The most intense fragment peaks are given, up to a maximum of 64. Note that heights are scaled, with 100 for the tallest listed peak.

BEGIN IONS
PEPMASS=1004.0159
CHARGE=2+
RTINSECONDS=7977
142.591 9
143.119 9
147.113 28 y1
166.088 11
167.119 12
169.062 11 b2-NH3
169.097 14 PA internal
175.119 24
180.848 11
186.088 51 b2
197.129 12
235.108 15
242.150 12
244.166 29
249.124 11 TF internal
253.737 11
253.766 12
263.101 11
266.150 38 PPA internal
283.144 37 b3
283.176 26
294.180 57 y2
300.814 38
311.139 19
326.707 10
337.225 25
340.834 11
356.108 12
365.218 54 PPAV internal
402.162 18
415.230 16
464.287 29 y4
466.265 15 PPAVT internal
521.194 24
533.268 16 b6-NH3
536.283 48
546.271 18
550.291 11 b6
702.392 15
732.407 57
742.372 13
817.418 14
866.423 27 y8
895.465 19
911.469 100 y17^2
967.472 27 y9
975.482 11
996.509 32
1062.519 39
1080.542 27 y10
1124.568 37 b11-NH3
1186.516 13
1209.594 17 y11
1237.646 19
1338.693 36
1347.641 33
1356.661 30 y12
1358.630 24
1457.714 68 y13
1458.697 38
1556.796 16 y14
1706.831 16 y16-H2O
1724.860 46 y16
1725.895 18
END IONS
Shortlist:
1) ANPPAVTFELTGETDGIFK | fairly confident, 90%
PTMs: none; Molecular formula: C91H139N21O30; Error: +8.8 ppm; Backbone bonds with an ion: 12 of 18; Protein's organism: Rattus norvegicus; Observed mass: 2006.017 Da

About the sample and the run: The sample is from Rattus norvegicus. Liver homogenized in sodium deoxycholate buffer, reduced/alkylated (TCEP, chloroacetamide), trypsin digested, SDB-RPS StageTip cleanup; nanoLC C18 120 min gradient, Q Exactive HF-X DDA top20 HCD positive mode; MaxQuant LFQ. The digestion used trypsin. Spectra were acquired by HCD fragmentation.